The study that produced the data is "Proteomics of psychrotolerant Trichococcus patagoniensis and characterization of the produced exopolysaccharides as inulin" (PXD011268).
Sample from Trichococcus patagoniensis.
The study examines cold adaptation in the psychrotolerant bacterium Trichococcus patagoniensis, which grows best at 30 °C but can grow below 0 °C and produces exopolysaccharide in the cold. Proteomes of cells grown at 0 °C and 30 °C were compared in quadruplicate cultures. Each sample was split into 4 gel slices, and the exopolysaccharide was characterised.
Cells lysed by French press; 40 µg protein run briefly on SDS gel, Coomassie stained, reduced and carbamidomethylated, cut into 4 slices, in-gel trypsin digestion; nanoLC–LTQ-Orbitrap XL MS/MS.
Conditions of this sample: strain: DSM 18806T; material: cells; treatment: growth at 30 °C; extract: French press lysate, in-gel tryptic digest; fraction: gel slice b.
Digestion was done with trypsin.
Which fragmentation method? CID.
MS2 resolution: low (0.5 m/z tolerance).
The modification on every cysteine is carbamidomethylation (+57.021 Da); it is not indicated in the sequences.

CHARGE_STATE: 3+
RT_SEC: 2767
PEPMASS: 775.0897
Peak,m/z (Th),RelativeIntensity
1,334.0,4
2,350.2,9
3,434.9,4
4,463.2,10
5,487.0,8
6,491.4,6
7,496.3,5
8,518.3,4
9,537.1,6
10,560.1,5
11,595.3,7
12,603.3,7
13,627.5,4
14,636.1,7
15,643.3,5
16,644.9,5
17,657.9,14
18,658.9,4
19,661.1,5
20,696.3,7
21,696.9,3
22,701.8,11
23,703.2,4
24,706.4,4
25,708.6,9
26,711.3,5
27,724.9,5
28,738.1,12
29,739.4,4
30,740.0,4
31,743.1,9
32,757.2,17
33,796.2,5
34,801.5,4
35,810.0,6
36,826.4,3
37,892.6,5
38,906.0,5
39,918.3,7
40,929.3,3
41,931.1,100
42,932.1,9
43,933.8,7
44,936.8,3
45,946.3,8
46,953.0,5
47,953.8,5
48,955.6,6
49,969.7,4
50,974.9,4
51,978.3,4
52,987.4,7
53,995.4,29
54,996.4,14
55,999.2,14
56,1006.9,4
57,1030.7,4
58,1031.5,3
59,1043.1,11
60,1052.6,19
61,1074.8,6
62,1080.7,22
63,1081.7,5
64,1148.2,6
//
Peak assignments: y4 at 496.3 | y6 at 706.4 | y16(2+) at 931.1 | y17(2+) at 995.4 | y18(2+) at 1052.6 | y18(3+) at 701.8 | y19(2+) at 1080.7 | b4 at 463.2 | y18-H2O(2+) at 1043.1
Suggested sequence: YGIEPLITLSHYETPLHLAR
Assignment confidence: 99%
Formula: C108H167N27O30 | Theoretical neutral mass: 2322.2372 Da | Observed mass: 2322.247 Da